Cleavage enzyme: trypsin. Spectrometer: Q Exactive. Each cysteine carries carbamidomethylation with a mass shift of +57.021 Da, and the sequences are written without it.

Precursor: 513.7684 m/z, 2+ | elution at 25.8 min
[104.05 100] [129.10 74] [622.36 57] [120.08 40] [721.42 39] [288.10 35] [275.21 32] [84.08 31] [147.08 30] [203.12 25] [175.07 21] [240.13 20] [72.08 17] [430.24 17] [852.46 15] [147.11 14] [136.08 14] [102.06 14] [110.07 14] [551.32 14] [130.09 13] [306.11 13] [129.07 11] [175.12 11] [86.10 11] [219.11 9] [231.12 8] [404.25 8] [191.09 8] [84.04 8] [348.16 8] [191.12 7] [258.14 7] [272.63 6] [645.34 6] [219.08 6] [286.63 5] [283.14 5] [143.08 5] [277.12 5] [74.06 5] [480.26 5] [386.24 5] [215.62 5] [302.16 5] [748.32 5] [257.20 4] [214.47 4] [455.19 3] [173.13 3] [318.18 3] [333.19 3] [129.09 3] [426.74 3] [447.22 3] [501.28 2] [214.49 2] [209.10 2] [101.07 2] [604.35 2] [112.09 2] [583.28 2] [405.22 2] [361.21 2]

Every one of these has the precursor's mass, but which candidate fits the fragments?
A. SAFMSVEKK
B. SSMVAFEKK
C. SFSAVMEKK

(B)
Match counts for b and y ions: 3 for A, 11 for B and 3 for C.

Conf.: 99%
Matched peaks: imm(V) = 72.08 | imm(E-H2O) = 84.04 | imm(K-NH3) = 84.08 | imm(E) = 102.06 | imm(M) = 104.05 | imm(F) = 120.08 | y1-H2O = 129.10 | y1-NH3 = 130.09 | a2 = 147.08 | y1 = 147.11 | b2 = 175.07 | int SM-CO = 191.09 | int AF-CO = 191.12 | int MV-CO = 203.12 | int SM = 219.08 | int AF = 219.11 | int MV = 231.12 | int EK-H2O = 240.13 | y2-H2O = 257.20 | int EK = 258.14 | y2 = 275.21 | int FE = 277.12 | b3-H2O = 288.10 | int MVA = 302.16 | b3 = 306.11 | int VAF = 318.18 | int AFE = 348.16 | y6++ = 361.21 | y3-H2O = 386.24 | y3 = 404.25 | y7++ = 426.74 | int VAFE = 447.22 | y4 = 551.32 | y5-H2O = 604.35 | y5 = 622.36 | y6 = 721.42 | y7 = 852.46